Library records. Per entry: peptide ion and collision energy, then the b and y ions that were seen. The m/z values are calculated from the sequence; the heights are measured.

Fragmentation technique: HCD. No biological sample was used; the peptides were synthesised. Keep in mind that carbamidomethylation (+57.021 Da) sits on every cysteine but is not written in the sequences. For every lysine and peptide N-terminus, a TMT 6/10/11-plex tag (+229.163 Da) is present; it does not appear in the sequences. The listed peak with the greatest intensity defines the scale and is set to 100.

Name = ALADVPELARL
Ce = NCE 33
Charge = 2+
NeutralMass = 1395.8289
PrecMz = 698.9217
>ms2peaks
288.203  1 "y2+"
301.207  19 "b1+"
359.240  2 "y3+"
414.291  12 "b2+"
472.324  14 "y4+"
485.328  7 "b3+"
600.355  69 "b4+"
633.374  21 "b10++"
698.420  100 "y6+"
699.424  44 "b5+"
797.488  52 "y7+"
912.515  5 "y8+"
925.519  14 "b7+"
983.552  9 "y9+"
1038.603  2 "b8+"
1096.636  10 "y10+"
1109.640  2 "b9+"

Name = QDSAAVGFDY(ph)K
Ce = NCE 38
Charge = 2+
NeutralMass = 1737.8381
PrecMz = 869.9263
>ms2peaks
358.229  37 "b1+"
376.276  35 "y1+"
473.256  100 "b2+"
560.288  37 "b3+"
619.305  72 "y2+"
631.325  53 "b4+"
702.362  87 "b5+"
734.332  21 "y3+"
801.430  52 "b6+"
858.452  34 "b7+"
881.401  12 "y4+"
938.422  62 "y5+"
1005.520  11 "b8+"
1037.491  20 "y6+"
1108.528  17 "y7+"
1120.547  30 "b9+"
1179.565  7 "y8+"
1266.597  18 "y9+"
1363.577  4 "b10+"
1381.624  10 "y10+"

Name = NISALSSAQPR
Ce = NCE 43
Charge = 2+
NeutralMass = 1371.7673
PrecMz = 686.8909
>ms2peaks
175.119  23 "y1+"
272.172  42 "y2+"
323.169  6 "y6++"
344.213  100 "b1+"
400.230  6 "y3+"
457.297  27 "b2+"
471.267  7 "y4+"
544.329  32 "b3+"
558.299  7 "y5+"
615.366  52 "b4+"
645.331  9 "y6+"
728.450  20 "b5+"
758.416  7 "y7+"
815.482  10 "b6+"
829.453  7 "y8+"
902.514  6 "b7+"
916.485  15 "y9+"
973.552  3 "b8+"
1029.569  6 "y10+"
1101.610  2 "b9+"